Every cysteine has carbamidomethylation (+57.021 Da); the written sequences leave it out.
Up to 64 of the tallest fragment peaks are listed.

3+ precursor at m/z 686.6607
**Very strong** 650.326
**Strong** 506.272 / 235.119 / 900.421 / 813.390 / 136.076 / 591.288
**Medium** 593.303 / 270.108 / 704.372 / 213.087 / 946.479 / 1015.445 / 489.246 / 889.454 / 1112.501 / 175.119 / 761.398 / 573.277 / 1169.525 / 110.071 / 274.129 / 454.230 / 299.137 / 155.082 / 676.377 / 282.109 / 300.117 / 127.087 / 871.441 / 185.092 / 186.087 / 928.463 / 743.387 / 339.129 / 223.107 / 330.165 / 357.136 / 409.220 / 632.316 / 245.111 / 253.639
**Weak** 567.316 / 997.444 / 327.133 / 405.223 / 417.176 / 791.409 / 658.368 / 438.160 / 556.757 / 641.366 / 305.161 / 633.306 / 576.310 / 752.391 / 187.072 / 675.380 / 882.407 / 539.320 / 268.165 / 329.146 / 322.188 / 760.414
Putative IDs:
- HPGLGELGQGPDSYGSPSFR (99%)
PTMs: none
Calculated mass: 2056.9603 Da
Precursor error: +0.0 ppm
Share of listed intensity explained: 88%
Neutral mass: 2056.960 Da
Order not shown by the fragments: H1-P2, G3-L4, G5-E6
Fragment annotation: y1 +R (175.119); y2 +F (322.188); y3 +S (409.220); y4 +P (506.272); y4++ (253.639); y5 +S (593.303); y6 +G (650.326); y7 +Y (813.390); y8 +S (900.421); y9 +D (1015.445); y10 +P (1112.501); y10++ (556.757); y11 +G (1169.525); b2 +HP (235.119); b4 +GL (405.223); b6 +GE (591.288); b7 +L (704.372); b8 +G (761.398); b9 +Q (889.454); b10 +G (946.479); y2-NH3 (305.161); y4-NH3 (489.246); y6-H2O (632.316); y8-H2O (882.407); y9-H2O (997.444); b3-H2O (274.129); b6-H2O (573.277); b8-H2O (743.387); b9-H2O (871.441); b10-H2O (928.463); a7 (676.377); internal-PG-CO (127.087); internal-PG (155.082); internal-SP (185.092); internal-GQ (186.087); internal-GE (187.072); internal-PD (213.087); internal-PGL (268.165); internal-GPD (270.108); internal-PDS-H2O (282.109); internal-PDS (300.117); internal-GSPS (329.146); internal-PGLGE (454.230); internal-PGLGEL (567.316); H immonium (110.071); Y immonium (136.076)

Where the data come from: Experimental condition: run type: standard. MS/MS fragmentation: HCD. The peptides are synthetic standards.